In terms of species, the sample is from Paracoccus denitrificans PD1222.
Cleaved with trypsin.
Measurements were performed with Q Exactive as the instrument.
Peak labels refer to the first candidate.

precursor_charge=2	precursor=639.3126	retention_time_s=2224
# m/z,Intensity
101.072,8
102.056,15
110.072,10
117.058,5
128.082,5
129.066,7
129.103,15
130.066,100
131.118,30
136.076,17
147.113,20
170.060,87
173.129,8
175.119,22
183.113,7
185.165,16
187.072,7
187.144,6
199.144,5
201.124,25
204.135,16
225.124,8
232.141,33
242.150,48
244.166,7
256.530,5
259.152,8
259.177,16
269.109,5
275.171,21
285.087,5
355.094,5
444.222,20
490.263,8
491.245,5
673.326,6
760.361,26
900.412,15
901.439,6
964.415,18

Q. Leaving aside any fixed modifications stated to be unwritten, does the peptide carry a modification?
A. Yes, the peptide carries oxidation on M5.

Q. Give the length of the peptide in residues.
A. Length: 13 residues.

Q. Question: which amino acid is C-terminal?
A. R, arginine.

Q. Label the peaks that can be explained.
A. y1 +R at 175.119 | y2 +G at 232.141 | y4 +PD at 444.222 | y7 +GAT at 673.326 | y8 +S at 760.361 | y10 +GM[Oxidation] at 964.415 | b2 +VT at 201.124 | y10-CH4SO at 900.412 | b2-H2O at 183.113 | a2 at 173.129

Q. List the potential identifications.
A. VTIGM[Oxidation]SGATPDGR
Assignment confidence: 99%